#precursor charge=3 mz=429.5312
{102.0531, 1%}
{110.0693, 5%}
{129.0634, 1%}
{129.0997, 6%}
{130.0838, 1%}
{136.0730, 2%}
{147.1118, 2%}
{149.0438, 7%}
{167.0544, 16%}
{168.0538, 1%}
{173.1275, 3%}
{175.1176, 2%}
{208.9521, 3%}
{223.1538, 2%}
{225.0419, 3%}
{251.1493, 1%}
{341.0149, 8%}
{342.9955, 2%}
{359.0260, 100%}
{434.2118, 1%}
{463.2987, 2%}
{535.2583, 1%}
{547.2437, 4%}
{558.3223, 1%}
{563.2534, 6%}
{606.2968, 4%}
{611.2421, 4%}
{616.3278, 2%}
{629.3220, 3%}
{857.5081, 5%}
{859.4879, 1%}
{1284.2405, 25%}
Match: YRNELSDM[+15.9949]SR (confidence 0.90)
Modifications: oxidation on M8 | Chemical formula: C51H83N17O20S | Explained intensity: 9% | Observed mass: 1285.572 Da
Fragment matches:
b4: 563.25
y5: 611.24
y5-64: 547.24
imm. Y: 136.07
y1: 175.12
a4: 535.26
b3: 434.21

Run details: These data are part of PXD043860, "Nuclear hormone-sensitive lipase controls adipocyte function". Sample from Homo sapiens. Enzyme: trypsin. The peptides were measured on Q Exactive. The peak lists were processed by MaxQuant, which moves fragments of known charge to their 1+ m/z.